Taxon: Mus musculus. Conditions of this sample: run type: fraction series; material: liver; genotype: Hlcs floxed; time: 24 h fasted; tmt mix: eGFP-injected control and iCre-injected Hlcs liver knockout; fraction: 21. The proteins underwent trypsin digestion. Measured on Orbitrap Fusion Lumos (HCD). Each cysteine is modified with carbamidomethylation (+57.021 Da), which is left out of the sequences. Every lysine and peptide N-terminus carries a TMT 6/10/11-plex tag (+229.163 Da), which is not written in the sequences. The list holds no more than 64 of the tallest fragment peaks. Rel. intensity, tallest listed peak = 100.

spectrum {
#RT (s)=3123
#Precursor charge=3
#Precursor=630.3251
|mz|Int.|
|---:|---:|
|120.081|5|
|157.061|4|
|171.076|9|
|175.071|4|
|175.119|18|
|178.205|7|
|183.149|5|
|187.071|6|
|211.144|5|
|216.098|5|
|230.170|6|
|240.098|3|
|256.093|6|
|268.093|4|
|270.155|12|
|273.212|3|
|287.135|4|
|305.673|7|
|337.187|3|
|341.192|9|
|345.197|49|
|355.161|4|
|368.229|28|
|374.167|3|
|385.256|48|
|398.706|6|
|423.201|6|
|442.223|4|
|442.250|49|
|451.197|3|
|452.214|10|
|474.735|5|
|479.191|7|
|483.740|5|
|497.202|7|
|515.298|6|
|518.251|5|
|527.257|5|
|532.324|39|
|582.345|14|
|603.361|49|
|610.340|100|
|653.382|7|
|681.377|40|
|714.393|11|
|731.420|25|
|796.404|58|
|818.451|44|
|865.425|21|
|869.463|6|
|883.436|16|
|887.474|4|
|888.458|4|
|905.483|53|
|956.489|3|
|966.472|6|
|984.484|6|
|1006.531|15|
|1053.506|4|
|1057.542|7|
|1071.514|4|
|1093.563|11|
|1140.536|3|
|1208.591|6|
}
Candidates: {"DPPAADSTSSQAFPLR": 0.99}
Modified residues: only the fixed ones | Chemical formula: C79[13C]4H130N21[15N]O28 | Calculated mass: 1887.9529 Da | Precursor error: +0.3 ppm | Explained intensity: 86% | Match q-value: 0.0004 | From protein: Gag protein (Q6YIY0) | Measured neutral mass: 1887.953 Da
Ion assignments:
175.119 y_1
385.256 y_3
532.324 y_4
603.361 y_5
731.420 y_6
818.451 y_7
905.483 y_8
1006.531 y_9
1093.563 y_10
1208.591 y_11
345.197 b_1
442.250 b_2
610.340 b_4
681.377 b_5
796.404 b_6
883.436 b_7
984.484 b_8
1071.514 b_9
368.229 y_3-NH3
515.298 y_4-NH3
714.393 y_6-NH3
887.474 y_8-H2O
888.458 y_8-NH3
865.425 b_7-H2O
966.472 b_8-H2O
1053.506 b_9-H2O
1140.536 b_10-H2O
582.345 a_4
653.382 a_5
956.489 a_8
157.061 SS-H2O internal
175.071 SS internal
183.149 PL-CO internal
187.071 AD internal
211.144 PL internal
216.098 SQ internal
287.135 SQA internal
337.187 PPAA internal
355.161 PAAD internal
374.167 SSQA internal
452.214 PPAAD internal
120.081 F immonium
230.170 whole tag